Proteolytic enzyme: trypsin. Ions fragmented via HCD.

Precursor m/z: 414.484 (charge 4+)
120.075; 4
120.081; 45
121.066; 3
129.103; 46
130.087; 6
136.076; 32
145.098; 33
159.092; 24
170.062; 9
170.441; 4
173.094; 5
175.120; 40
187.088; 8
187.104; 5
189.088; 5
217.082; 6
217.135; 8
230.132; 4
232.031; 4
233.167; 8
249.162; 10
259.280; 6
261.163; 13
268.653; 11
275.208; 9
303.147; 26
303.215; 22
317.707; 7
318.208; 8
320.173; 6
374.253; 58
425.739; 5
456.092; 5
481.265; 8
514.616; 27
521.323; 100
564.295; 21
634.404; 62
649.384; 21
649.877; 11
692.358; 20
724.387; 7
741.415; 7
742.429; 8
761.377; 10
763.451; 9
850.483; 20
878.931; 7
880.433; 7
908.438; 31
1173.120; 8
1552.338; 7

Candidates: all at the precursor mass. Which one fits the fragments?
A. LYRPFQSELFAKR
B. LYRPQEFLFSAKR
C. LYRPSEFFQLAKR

Candidate A. Count of matched b and y ions: 11 for A, 5 for B and 5 for C.

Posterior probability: 0.99
Assigned peaks: 521.323 [y4]; 634.404 [y5]; 374.253 [y3]; 120.081 [F immonium]; 175.120 [y1]; 136.076 [Y immonium]; 514.616 [y12^3]; 303.215 [y2]; 564.295 [int. YRPF]; 850.483 [y7]; 261.163 [y4^2]; 249.162 [a2]; 763.451 [y6]; 481.265 [y8-NH3^2]; 217.135 [b3^2]; 317.707 [y5^2]; 320.173 [int. YR]; 217.082 [int. SE]; 189.088 [int. SE-CO]